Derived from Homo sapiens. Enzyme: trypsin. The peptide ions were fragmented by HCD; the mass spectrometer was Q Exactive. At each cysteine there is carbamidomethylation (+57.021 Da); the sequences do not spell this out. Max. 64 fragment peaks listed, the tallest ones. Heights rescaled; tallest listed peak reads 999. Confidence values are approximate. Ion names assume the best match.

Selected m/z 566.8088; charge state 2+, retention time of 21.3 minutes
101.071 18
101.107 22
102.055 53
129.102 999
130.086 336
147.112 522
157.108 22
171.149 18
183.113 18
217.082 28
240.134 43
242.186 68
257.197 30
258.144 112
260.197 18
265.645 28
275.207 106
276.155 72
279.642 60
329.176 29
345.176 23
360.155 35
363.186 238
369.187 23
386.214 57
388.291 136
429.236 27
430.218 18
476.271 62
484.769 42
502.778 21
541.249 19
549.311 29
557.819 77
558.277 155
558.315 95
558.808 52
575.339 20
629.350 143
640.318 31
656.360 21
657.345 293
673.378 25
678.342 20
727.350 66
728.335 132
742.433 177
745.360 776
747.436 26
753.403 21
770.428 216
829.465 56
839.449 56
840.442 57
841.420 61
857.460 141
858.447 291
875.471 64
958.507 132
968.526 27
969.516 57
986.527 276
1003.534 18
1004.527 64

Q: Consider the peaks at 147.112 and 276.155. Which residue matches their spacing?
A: A difference of 129.043 is observed; it matches glutamate (E), residue mass 129.043.

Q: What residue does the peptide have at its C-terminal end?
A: Lysine (K).

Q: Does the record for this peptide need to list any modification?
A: None to report.

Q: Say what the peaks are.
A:
y1 +K 147.112
y2 +E 276.155
y3 +S 363.186
y4 +I 476.271
y5 +V 575.339
b3 +RSW 430.218
b4 +Q 558.277
b4^2 279.642
b5 +V 657.345
b5^2 329.176
b6 +I 770.428
b7 +S 857.460
b7^2 429.236
y1-H2O 129.102
y1-NH3 130.086
y2-H2O 258.144
y3-H2O 345.176
y5-NH3 558.315
b4-NH3 541.249
b5-NH3 640.318
b6-NH3 753.403
b7-H2O 839.449
b7-NH3 840.442
a5 629.350
a6 742.433
a7 829.465
imm(Q) 101.071
imm(K) 101.107
imm(E) 102.055

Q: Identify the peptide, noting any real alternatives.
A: RSWQVISEK
Reliability: very high
Other contenders: -

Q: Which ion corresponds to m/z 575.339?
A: m/z 575.339 is y5: the last 5 residues (VISEK), charge 1+.